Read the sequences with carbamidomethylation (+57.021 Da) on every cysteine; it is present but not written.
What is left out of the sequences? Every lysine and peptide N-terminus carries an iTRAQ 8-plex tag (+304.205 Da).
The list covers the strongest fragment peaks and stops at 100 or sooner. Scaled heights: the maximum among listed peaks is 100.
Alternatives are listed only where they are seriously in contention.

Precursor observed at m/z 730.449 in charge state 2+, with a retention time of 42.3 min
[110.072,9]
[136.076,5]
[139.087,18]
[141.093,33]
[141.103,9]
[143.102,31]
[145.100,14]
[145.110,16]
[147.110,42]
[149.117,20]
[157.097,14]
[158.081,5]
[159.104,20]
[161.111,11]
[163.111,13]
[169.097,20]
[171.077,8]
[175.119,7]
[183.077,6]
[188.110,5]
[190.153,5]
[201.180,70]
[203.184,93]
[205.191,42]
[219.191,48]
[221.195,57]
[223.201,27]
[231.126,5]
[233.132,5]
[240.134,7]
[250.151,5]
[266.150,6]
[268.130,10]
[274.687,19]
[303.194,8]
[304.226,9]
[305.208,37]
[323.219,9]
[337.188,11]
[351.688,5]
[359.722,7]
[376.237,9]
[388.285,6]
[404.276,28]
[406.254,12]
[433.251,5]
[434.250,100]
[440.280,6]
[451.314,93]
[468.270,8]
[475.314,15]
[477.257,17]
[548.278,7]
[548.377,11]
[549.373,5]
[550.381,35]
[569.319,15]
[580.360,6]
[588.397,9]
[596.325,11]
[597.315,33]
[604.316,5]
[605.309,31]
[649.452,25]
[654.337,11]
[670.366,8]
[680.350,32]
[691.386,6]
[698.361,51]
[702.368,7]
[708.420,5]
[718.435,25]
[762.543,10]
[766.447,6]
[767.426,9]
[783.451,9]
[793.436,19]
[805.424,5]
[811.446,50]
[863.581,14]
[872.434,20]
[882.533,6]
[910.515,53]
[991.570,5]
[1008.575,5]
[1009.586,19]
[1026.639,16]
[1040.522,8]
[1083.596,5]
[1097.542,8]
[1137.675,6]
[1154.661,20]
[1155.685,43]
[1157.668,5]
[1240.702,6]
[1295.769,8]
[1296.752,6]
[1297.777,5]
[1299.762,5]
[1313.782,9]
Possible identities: {"EYTIVVK": "60%", "EYTLVVK": "40%"}
Neutral mass: 1458.883 Da
Annotated peaks, taking the likeliest candidate:
* 434.25 = b_1
* 451.31 = y_1
* 910.52 = b_5
* 698.36 = b_3
* 811.45 = b_4
* 550.38 = y_2
* 597.32 = b_2
* 680.35 = b_3-18
* 649.45 = y_3
* 1009.59 = b_6
* 793.44 = b_4-18
* 1026.64 = y_6
* 569.32 = a_2
* 863.58 = y_5
* 406.25 = a_1
* 762.54 = y_4
* 783.45 = a_4
* 670.37 = a_3
* 136.08 = immonium Y
* 991.57 = b_6-18

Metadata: Source species: Sus scrofa domesticus. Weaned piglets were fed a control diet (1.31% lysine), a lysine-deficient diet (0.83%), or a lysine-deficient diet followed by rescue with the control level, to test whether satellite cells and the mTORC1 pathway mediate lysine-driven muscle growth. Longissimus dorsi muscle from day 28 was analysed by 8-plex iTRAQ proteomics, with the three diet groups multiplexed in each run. Conditions of this sample: run type: fraction series; strain: Duroc x Landrace x Large White crossbred; material: longissimus dorsi skeletal muscle; multiplexed diets: control (1.31% lysine), lysine deficiency (0.83% lysine), lysine rescue, pooled reference; fraction: 14. Digestion was done with trypsin. The peptide ions were fragmented by HCD; the mass spectrometer was Orbitrap Fusion.